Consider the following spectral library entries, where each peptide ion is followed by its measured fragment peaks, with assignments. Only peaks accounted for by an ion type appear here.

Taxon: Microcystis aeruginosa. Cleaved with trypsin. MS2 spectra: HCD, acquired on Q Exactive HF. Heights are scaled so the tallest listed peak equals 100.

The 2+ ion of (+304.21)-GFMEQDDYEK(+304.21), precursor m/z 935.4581
136.076 -> 35 "imm Y"
305.209 -> 33 "whole tag"
362.231 -> 100 "b1"
451.315 -> 69 "y1"
481.305 -> 60 "a2"
509.299 -> 74 "b2"
580.356 -> 18 "y2"
612.346 -> 16 "a3"
640.339 -> 50 "b3"
741.389 -> 12 "a4"
743.420 -> 36 "y3"
769.383 -> 39 "b4"
858.444 -> 15 "y4"
897.444 -> 16 "b5"
1012.466 -> 32 "b6"
1127.495 -> 48 "b7"
1419.589 -> 12 "b9"
Confidence in the match: 0.99

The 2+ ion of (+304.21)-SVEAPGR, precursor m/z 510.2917
112.087 -> 24 "imm R-NH3"
158.092 -> 24 "y1-NH3"
175.119 -> 100 "y1"
312.166 -> 82 "y3-NH3"
329.193 -> 39 "y3"
364.247 -> 42 "a1"
400.231 -> 87 "y4"
501.286 -> 86 "precursor-H2O 2+"
529.273 -> 22 "y5"
602.343 -> 29 "b3-H2O"
620.352 -> 29 "b3"
Confidence in the match: 0.90

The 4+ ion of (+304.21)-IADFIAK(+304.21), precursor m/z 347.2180
305.209 -> 44 "whole tag"
334.138 -> 9 "ADF internal"
390.299 -> 13 "a1"
418.293 -> 77 "b1"
451.315 -> 100 "y1"
489.329 -> 17 "b2"
522.352 -> 62 "y2"
604.357 -> 74 "b3"
Confidence in the match: 0.98

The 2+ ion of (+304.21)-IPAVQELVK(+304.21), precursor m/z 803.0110
101.071 -> 11 "imm Q"
268.165 -> 9 "PAV internal"
305.207 -> 60 "whole tag"
390.295 -> 23 "a1"
418.292 -> 100 "b1"
451.314 -> 50 "y1"
550.381 -> 19 "y2"
638.347 -> 8 "PAVQEL internal"
663.464 -> 13 "y3"
792.502 -> 9 "y4"
920.557 -> 8 "y5"
1187.727 -> 46 "y8"
Confidence in the match: 0.99